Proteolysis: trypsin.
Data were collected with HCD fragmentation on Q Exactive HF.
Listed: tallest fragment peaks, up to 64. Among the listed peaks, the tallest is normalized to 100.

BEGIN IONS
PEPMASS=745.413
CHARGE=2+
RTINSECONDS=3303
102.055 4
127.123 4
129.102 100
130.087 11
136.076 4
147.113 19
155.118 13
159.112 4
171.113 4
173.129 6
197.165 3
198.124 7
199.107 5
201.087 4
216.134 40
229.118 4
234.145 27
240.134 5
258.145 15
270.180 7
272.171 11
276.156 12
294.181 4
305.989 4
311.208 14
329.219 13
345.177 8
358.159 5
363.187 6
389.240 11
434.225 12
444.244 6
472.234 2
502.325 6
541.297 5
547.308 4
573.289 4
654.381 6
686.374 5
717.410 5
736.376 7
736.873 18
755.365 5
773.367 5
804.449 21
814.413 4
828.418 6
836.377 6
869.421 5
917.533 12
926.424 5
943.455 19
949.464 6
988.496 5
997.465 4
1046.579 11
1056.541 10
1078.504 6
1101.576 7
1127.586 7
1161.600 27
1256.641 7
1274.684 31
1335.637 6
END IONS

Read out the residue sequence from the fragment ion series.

The precursor sits at m/z 745.413 with charge 2+, so the neutral mass is 1488.811 Da.

y series, read from the C-terminus, starting from water plus a proton (19.018):
y1 147.113: +128.095 = K
y2 276.156: +129.043 = E
y3 389.240: +113.084 = L/I
y4 502.325: +113.085 = L/I
y6 717.410: +215.085 = possibly N + T, or Q + S
y7 804.449: +87.039 = S
y8 917.533: +113.084 = L/I
y9 1046.579: +129.046 = E
y10 1161.600: +115.021 = D
y11 1274.684: +113.084 = L/I
Delta (MH+ - last y): 215.13 = possibly K + S

Reading the b ions from the N-terminus, with a proton (1.007) as the start:
b2 216.134: +215.127 = possibly K + S
b3 329.219: +113.085 = L/I
b4 444.244: +115.025 = D
b5 573.289: +129.045 = E
b6 686.374: +113.085 = L/I
b? 988.496: +302.122 = a stretch of undetermined residues
b? 1101.576: +113.080 = L/I
What is left from the last b ion to MH+ less water: 370.23 = a stretch of undetermined residues

From these steps alone: {215.127}LDELS{215.085}LLEK. L is written for L/I.

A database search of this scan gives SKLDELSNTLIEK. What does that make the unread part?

215.127 Da is SK, whose residues add up to 215.127.
215.085 Da is NT, whose residues add up to 215.091.
Its calculated mass is 1488.804 Da, and the precursor gives 1488.811.

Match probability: 90%
Peaks accounted for: y1-H2O = 129.102 | b2 = 216.134 | y11 = 1274.684 | y10 = 1161.600 | y7 = 804.449 | y1 = 147.113 | y2-H2O = 258.145 | b3-H2O = 311.208 | b3 = 329.219 | y2 = 276.156 | y8 = 917.533 | y3 = 389.240 | y9 = 1046.579 | y1-NH3 = 130.087 | b2-H2O = 198.124 | b10 = 1101.576 | b4 = 444.244 | y4 = 502.325 | b6 = 686.374 | y6 = 717.410 | internal LDE = 358.159 | b9 = 988.496 | b2-NH3 = 199.107 | b5 = 573.289 | internal LD = 229.118 | imm E = 102.055